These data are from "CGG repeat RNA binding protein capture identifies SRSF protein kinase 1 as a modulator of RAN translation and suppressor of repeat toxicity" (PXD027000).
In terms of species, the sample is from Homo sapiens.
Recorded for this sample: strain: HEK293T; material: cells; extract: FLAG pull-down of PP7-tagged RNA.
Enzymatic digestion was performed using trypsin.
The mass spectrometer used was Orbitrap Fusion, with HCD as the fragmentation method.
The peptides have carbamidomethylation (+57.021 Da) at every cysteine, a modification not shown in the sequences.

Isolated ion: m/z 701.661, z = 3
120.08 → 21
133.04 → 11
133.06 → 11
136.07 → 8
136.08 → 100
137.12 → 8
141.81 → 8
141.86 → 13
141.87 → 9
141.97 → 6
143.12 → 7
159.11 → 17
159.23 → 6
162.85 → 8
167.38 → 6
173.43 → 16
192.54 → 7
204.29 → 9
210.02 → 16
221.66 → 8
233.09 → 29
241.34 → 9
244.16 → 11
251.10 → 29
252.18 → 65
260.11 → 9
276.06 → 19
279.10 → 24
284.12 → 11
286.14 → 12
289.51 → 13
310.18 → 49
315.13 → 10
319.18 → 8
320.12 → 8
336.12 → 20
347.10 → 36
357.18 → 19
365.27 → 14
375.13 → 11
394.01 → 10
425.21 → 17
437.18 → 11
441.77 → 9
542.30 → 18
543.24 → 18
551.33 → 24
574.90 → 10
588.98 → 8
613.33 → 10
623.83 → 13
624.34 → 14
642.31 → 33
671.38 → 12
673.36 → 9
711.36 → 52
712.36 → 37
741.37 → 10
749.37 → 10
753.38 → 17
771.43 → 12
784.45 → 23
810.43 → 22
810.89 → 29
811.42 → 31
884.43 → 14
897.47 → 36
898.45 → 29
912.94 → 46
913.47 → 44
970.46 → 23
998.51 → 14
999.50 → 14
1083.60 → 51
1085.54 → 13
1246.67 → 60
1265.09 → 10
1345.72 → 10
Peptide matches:
  YDGFDCVYGLELNK[+4.0251]DER[+6.0201]	secure, 99%
Modifications: a SILAC label on K14 and a heavy SILAC label on R17
Monoisotopic mass: 2101.9660 Da
Share of listed intensity explained: 41%
Backbone bonds with an ion: 12 of 16
Protein match: Spindlin-1 (SPIN1, Q9Y657)
Position in protein: 91-107
Species: Homo sapiens
Peak labels: y2 (310.18), y3 (425.21), y5 (671.38), y6 (784.45), y9 (1083.60), y9 2+ (542.30), y10 (1246.67), y10 2+ (623.83), y11 (1345.72), y12 2+ (753.38), y13 2+ (810.89), y14 2+ (884.43), y15 2+ (912.94), y16 2+ (970.46), b2 (279.10), b3 (336.12), a2 (251.10), internal DGF (320.12), internal ELN (357.18), internal DCV (375.13), imm(F) (120.08), imm(C(cam)) (133.04), imm(Y) (136.08)